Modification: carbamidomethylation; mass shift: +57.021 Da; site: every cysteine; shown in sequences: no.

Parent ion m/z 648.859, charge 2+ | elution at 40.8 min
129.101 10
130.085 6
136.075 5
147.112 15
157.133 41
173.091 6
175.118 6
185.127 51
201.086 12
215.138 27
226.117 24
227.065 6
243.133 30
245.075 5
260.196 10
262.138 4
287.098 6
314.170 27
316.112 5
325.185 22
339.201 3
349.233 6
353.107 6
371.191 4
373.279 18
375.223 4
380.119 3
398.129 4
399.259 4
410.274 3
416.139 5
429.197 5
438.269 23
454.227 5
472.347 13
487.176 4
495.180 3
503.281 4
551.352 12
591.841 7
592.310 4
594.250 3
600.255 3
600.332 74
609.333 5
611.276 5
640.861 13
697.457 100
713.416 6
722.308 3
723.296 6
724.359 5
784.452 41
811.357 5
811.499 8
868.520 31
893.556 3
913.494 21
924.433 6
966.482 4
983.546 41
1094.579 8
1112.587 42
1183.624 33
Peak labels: 129.101 -> y_1-H2O, 130.085 -> y_1-NH3, 147.112 -> y_1, 157.133 -> a_2, 173.091 -> int AE-CO, 185.127 -> b_2, 201.086 -> int AE, 226.117 -> int PQ, 227.065 -> int ED-H2O, 245.075 -> int ED, 260.196 -> y_2, 287.098 -> int DGN, 314.170 -> b_3, 316.112 -> int AED, 325.185 -> int PQV, 349.233 -> y_6^2, 373.279 -> y_3, 416.139 -> int EDGN, 429.197 -> b_4, 438.269 -> int PQVL, 472.347 -> y_4, 551.352 -> int PQVLI, 592.310 -> y_11^2, 600.255 -> b_6, 697.457 -> y_6, 811.499 -> y_7, 868.520 -> y_8, 924.433 -> b_9, 983.546 -> y_9, 1094.579 -> y_10-H2O, 1112.587 -> y_10, 1183.624 -> y_11
Putative IDs:
#1 IAEDGNPQVLIK (prob. 0.99)
Calculated mass: 1295.7085 Da | Intensity explained: 65% | Backbone bonds with an ion: 10 of 11 | Precursor neutral mass: 1295.703 Da

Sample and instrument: Digestion protease: trypsin. These are HCD spectra acquired on Orbitrap Fusion Lumos.